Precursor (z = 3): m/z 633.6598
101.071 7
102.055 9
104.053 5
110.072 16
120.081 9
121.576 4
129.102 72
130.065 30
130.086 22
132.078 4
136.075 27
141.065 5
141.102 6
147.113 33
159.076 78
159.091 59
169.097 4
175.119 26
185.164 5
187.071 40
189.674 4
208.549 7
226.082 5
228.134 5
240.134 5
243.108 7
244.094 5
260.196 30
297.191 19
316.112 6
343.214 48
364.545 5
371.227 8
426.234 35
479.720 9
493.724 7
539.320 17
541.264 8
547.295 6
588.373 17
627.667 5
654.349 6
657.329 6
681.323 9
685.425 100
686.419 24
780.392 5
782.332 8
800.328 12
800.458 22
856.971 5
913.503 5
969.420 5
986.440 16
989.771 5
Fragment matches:
147.113	y1+ +K
260.196	y2+ +I
588.373	y5+ +AKE
685.425	y6+ +P
343.214	y6++
800.458	y7+ +D
187.071	b2+ +DA
316.112	b3+ +E
986.440	b8+
493.724	b8++
129.102	y1-H2O+
130.086	y1-NH3+
371.227	y3-H2O+
782.332	b7-H2O+
969.420	b8-NH3+
541.264	b9-H2O++
159.076	a2+
627.667	precursor-H2O+++
141.102	int. PA-CO
169.097	int. PA
226.082	int. EN-H2O
243.108	int. NQ
244.094	int. EN
297.191	int. PAK
426.234	int. PAKE
539.320	int. PAKEI
101.071	immonium Q
102.055	immonium E
159.091	immonium W
Putative peptide: DAENQKNWLDPAKEIK
How sure: 99%
PTMs: none; Calculated mass: 1897.9534 Da; Matched intensity: 74%; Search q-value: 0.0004

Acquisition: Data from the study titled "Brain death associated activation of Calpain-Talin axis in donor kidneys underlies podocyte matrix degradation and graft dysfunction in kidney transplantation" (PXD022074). Source species: Homo sapiens. Sample details: run type: fraction series; material: kidney cortex biopsy, pooled; fraction: gel slice 08. The digest was prepared with trypsin. Recorded on Q Exactive HF.